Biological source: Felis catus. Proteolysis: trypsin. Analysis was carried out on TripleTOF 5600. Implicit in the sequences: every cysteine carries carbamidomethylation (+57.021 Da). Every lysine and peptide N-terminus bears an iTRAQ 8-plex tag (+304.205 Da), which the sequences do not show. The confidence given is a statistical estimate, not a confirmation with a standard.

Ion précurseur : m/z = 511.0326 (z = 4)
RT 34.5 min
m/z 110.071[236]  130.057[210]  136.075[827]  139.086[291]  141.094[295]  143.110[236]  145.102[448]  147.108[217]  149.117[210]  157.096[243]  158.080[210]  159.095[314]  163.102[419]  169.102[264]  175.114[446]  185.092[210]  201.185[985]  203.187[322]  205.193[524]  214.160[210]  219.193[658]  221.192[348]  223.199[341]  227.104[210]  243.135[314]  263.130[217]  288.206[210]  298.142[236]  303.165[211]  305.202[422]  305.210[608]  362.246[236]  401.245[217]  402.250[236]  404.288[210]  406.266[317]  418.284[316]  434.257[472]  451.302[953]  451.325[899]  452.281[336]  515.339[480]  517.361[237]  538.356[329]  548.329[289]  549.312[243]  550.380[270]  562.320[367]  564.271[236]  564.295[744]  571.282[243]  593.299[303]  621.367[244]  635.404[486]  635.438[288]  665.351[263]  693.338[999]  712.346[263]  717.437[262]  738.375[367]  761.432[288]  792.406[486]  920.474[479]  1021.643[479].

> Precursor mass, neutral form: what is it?
Applying (m/z − 1.00728) × 4 yields 2040.101 Da.

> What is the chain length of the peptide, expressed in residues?
A total of 13 residues.

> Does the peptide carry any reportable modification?
No modification to report.

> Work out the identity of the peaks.
451.325 y(1) +K, 538.356 y(2) +S, 635.404 y(3) +P, 564.295 b(3) +GSD, 693.338 b(4) +E, 792.406 b(5) +V, 920.474 b(6) +Q

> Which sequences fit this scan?
GSDEVQILEMPSK (prob. 0.99)

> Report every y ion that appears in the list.
y1, y2 and y3.

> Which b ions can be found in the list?
b3, b4, b5 and b6.